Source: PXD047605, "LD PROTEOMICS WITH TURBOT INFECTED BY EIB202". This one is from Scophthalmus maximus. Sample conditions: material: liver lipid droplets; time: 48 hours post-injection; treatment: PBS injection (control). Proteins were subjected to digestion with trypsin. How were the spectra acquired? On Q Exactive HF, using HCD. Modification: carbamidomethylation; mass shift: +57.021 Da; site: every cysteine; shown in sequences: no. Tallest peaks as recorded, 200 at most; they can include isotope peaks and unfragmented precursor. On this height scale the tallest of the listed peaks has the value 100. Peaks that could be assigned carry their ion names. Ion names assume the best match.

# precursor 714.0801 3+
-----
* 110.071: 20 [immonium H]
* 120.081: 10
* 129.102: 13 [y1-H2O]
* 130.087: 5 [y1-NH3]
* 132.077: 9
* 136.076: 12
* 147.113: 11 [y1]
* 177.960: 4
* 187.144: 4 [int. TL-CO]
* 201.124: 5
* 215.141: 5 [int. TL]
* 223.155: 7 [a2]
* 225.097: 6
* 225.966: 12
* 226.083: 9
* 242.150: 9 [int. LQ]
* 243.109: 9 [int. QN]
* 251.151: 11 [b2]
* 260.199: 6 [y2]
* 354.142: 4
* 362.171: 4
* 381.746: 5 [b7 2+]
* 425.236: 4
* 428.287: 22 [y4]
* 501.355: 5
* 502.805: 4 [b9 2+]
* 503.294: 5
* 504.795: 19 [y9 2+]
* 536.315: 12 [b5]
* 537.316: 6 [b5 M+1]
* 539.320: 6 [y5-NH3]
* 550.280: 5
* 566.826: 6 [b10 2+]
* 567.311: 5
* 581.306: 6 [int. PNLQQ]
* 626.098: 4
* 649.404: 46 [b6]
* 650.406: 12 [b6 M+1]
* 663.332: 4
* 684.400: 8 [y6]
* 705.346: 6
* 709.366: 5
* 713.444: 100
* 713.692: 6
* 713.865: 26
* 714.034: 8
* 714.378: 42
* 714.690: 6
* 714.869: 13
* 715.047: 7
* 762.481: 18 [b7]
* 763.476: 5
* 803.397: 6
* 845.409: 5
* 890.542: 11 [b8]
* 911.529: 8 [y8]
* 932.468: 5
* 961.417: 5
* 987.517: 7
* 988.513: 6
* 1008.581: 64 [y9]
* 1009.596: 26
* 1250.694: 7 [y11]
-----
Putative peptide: HIATLLLQNQPNLQQPALK
Estimated probability: 99%
Alternatives: none close
Theoretical neutral mass: 2139.2164 Da | Error: +1.0 ppm | Matched intensity: 48% | Bond coverage: 12 of 18 | Measured neutral mass: 2139.218 Da | Order taken from the database: H1-I2, A3-L5, N12-L13, P16-A17